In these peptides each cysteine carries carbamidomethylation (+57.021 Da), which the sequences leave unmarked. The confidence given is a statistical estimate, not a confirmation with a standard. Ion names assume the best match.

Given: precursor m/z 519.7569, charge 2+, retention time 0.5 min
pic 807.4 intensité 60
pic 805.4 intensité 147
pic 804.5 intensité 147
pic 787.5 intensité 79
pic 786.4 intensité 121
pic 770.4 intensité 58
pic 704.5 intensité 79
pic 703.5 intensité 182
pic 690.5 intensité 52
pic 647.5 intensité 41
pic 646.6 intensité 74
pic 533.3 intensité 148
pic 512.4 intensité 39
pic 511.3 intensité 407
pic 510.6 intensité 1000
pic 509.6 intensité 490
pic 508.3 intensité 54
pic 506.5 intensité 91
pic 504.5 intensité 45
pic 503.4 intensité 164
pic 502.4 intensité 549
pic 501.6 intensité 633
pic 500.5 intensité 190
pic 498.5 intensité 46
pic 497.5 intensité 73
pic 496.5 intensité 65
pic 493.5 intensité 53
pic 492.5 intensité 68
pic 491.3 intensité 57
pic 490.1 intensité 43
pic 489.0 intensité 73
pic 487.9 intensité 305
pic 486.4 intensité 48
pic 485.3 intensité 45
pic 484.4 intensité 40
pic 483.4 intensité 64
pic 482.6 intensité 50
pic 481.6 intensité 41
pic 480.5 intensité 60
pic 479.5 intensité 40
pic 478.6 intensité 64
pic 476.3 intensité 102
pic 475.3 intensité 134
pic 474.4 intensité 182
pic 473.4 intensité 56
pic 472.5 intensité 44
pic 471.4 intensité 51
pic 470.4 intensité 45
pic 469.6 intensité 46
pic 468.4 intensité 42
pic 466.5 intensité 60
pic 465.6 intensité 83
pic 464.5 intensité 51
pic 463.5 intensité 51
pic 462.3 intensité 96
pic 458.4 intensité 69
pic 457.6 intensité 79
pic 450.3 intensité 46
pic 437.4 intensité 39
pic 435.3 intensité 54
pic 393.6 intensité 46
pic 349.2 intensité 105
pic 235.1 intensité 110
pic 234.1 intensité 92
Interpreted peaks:
234.1,y2 +SK
349.2,y3 +D
462.3,y4 +I
533.3,y5 +A
703.5,y7 +GL
804.5,y8 +T
235.1,b2 +M[Oxidation]S
690.5,b7
805.4,b8 +D
786.4,y8-H2O
510.6,prec-H2O++
704.5,y7 M+1
Ranking:
* M[Oxidation]STGLAIDSK: 50%
* M[Oxidation]STGLALDSK: 50%

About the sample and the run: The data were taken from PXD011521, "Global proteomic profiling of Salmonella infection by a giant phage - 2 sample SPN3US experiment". The proteins were cleaved with trypsin. Recorded on LTQ Orbitrap Velos. The fragment scans are low resolution (about ±0.5 m/z).